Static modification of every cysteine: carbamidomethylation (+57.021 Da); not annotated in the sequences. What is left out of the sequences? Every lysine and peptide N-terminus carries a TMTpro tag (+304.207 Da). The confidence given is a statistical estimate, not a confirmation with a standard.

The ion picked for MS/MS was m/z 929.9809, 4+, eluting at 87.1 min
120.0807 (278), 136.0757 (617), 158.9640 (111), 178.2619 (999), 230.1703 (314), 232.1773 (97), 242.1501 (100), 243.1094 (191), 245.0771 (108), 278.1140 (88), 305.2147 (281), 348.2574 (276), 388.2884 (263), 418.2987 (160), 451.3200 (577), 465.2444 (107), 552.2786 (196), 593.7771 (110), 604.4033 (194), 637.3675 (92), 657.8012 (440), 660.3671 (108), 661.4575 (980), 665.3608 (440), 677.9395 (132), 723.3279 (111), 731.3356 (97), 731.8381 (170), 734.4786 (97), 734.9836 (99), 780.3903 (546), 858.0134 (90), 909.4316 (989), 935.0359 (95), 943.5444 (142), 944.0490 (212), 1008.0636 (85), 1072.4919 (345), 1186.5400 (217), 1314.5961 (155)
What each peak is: 451.3200 y1, 661.4575 y3, 604.4033 y5²⁺, 677.9395 y6²⁺, 734.4786 y7²⁺, 858.0134 y9²⁺, 943.5444 y12²⁺, 1008.0636 y13²⁺, 465.2444 b1, 552.2786 b2, 665.3608 b3, 780.3903 b4, 909.4316 b5, 1072.4919 b6, 1186.5400 b7, 1314.5961 b8, 935.0359 y12-NH3²⁺, 637.3675 a3, 242.1501 internal LQ, 243.1094 internal NQ, 245.0771 internal DE, 278.1140 internal YN, 120.0807 immonium F, 136.0757 immonium Y, 305.2147 tag ion, 734.9836 y7²⁺ 13C, 944.0490 y12²⁺ 13C
Putative peptide: CSIDEYNQFLQEGGGSCLFNKPLK, strong, 90%
Modified residues: only the fixed ones | Calculated mass: 3715.9160 Da | Precursor mass error: -5.8 ppm | Matched intensity: 70% | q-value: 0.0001 | Protein: Disintegrin and metalloproteinase domain-containing protein 11 (Adam11, Q9R1V4) | Residues the ladder does not order: F9-Q11, S16-C17, N20-K21, P22-L23

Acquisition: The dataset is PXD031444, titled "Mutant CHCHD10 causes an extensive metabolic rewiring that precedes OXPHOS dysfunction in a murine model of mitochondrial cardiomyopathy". The sample derives from Mus musculus. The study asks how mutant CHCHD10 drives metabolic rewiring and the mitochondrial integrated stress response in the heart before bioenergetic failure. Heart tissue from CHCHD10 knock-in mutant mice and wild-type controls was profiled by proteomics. Recorded for this sample: material: heart. Proteolytic enzyme: trypsin. Data were collected with HCD fragmentation on Orbitrap Fusion Lumos.